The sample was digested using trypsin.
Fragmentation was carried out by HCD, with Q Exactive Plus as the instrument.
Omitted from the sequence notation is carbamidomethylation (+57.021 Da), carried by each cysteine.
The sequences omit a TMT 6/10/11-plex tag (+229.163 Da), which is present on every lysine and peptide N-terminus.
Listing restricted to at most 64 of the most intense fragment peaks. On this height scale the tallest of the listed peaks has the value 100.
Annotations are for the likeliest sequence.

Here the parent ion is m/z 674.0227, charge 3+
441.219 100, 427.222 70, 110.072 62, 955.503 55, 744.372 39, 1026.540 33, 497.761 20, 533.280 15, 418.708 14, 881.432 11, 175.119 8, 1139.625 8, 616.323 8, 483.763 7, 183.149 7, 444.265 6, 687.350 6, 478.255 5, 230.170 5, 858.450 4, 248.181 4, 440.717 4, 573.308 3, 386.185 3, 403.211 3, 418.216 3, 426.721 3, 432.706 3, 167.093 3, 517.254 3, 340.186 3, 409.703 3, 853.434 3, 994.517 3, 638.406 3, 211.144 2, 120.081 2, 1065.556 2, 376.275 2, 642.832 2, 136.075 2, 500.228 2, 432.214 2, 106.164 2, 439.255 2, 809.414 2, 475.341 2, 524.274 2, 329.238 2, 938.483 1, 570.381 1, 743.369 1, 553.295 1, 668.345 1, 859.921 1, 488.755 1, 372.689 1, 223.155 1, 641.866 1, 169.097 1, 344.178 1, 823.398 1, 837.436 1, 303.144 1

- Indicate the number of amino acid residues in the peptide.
  Length: 16 residues.

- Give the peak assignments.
  175.119: y(1) +R
403.211: y(3) +PM
517.254: y(4) +N
616.323: y(5) +V
858.450: y(7) +IE
955.503: y(8) +P
478.255: y(8)²⁺
1026.540: y(9) +A
1139.625: y(10) +I
329.238: b(1) +V
444.265: b(2) +D
573.308: b(3) +E
687.350: b(4) +N
744.372: b(5) +G
881.432: b(6) +H
441.219: b(6)²⁺
994.517: b(7) +I
497.761: b(7)²⁺
1065.556: b(8) +A
533.280: b(8)²⁺
386.185: y(3)-NH3
500.228: y(4)-NH3
938.483: y(8)-NH3
432.214: b(6)-H2O²⁺
432.706: b(6)-NH3²⁺
488.755: b(7)-H2O²⁺
524.274: b(8)-H2O²⁺
853.434: a(6)
668.345: parent-NH3³⁺
169.097: int. AP
183.149: int. PI-CO
211.144: int. PI
340.186: int. PIE
439.255: int. PIEV
553.295: int. PIEVN
110.072: imm(H)
230.170: whole tag

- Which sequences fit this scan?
  VDENGHIAPIEVNPMR (99%)

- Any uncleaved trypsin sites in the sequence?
  Zero.

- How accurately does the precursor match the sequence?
  Compared with the calculated m/z (674.0210), the error amounts to +2.6 ppm.